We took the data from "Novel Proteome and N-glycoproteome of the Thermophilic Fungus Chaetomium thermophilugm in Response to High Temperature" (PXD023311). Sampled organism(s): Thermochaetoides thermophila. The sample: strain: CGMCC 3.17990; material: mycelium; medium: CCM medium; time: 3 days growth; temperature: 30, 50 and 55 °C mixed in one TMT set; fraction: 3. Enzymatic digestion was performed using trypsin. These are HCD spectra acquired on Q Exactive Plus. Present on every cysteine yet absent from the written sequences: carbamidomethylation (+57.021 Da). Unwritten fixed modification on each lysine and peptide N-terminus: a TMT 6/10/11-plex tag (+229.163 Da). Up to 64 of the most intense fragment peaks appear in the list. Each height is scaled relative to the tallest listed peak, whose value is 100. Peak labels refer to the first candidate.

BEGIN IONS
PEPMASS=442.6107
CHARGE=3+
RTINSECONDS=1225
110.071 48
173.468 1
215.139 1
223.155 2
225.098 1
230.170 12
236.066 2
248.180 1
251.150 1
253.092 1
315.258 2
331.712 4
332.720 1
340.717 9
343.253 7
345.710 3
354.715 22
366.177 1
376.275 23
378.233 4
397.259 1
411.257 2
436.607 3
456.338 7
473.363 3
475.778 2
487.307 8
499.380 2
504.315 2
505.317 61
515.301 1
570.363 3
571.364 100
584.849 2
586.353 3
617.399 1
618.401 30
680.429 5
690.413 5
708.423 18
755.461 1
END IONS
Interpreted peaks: 376.275 (y1 +K); 505.317 (y2 +E); 618.401 (y3 +L); 755.461 (y4 +H); 378.233 (y4^2+); 343.253 (b1 +L); 456.338 (b2 +L); 571.364 (b3 +D); 708.423 (b4 +H); 354.715 (b4^2+); 411.257 (b5^2+ +L); 475.778 (b6^2+ +E); 487.307 (y2-H2O); 690.413 (b4-H2O); 345.710 (b4-H2O^2+); 315.258 (a1); 680.429 (a4); 436.607 (precursor-H2O^3+); 223.155 (internal HL-CO); 225.098 (internal DH-CO); 251.150 (internal HL); 253.092 (internal DH); 366.177 (internal LDH); 110.071 (imm(H)); 230.170 (tag ion)
Possible peptides:
#1 LLDHLEK (0.99)
Monoisotopic mass: 1324.8120 Da
Protein: ATP-dependent rRNA helicase rrp3-like protein (CTHT_0035960, G0S731)
Residues: 199-205
Protein's organism: Chaetomium thermophilum
Observed mass: 1324.810 Da
Residues the ladder does not order: none